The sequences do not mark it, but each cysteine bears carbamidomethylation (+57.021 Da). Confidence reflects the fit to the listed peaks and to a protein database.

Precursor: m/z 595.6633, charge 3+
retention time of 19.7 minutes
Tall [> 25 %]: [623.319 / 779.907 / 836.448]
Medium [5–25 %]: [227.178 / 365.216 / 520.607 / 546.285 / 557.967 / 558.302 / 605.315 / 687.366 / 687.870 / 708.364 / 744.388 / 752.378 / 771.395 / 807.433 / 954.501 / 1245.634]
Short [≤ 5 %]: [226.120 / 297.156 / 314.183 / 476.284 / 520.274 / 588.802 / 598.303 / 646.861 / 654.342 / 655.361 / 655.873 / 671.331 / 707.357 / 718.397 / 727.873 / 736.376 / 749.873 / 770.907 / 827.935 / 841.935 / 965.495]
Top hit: IIANKPGHFVNTQFAK (99%)
Elemental formula: C83H129N23O21
Error: -2.9 ppm
Cleavages seen: 11 of 15
Explained peaks:
ion	m/z
internal ANK	314.183
y3	365.216
y14^3+	520.274
y14^3+ 13C	520.607
y9^2+	546.285
y15^3+	557.967
y15^3+ 13C	558.302
y11^2+	623.319
b12^2+	646.861
y12^2+	687.366
y12^2+ 13C	687.870
y6	708.364
y13^2+	744.388
y14-H2O^2+	770.907
y14-NH3^2+	771.395
y14^2+	779.907
y7	807.433
y15-NH3^2+	827.935
y15^2+	836.448
y8	954.501
y11	1245.634

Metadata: The biological material was derived from Flavobacterium sp. F52. The sample: strain: DSM2064 (UW101); material: whole cells; medium: minimal A medium with xyloglucan. The proteins underwent trypsin digestion. Instrument used: Orbitrap Fusion.